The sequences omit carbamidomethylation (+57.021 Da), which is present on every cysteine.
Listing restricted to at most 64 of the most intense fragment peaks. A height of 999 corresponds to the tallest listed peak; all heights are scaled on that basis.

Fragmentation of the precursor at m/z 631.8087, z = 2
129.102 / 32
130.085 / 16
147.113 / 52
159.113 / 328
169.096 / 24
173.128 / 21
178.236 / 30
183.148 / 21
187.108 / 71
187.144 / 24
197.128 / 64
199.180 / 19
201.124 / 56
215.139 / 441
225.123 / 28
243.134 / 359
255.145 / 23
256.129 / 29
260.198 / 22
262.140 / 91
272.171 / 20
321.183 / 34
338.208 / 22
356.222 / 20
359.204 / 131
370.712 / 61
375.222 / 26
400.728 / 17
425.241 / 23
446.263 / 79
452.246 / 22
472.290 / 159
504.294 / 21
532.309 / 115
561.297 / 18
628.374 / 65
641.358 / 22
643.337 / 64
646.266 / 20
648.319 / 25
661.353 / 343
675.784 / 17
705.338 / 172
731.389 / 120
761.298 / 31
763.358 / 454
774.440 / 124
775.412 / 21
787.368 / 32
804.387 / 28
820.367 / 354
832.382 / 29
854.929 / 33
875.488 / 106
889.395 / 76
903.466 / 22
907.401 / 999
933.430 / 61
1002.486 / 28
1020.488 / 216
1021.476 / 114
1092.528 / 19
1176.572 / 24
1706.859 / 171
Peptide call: ELISN(deam)GSDALDK (99%)
Calculated mass: 1261.6038 Da
Error: -0.7 ppm
Matched intensity: 50%
Bonds covered: 10 of 11
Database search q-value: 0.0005
Order not shown by the fragments: E1-L2
Peak identities: y1-H2O 129.102, y1-NH3 130.085, y1 147.113, internal IS-CO 173.128, internal IS 201.124, a2 215.139, b2-H2O 225.123, b2 243.134, y2 262.140, b3-H2O 338.208, b3 356.222, y3 375.222, b4-H2O 425.241, y4 446.263, y5 561.297, y6 648.319, y7 705.338, y8 820.367, y9-H2O 889.395, y9 907.401, y10-H2O 1002.486, y10 1020.488

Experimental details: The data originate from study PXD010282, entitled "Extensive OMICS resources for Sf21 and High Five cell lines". Species in the dataset: Spodoptera frugiperda and Trichoplusia ni. The sample: strain: High Five; material: cells; extract: tryptic peptides, high pH reversed-phase prefractionated; method: MaxQuant Andromeda peak list, HCD FTMS. For digestion, trypsin was used. Charge deconvolution was applied to those fragments whose charge was readable.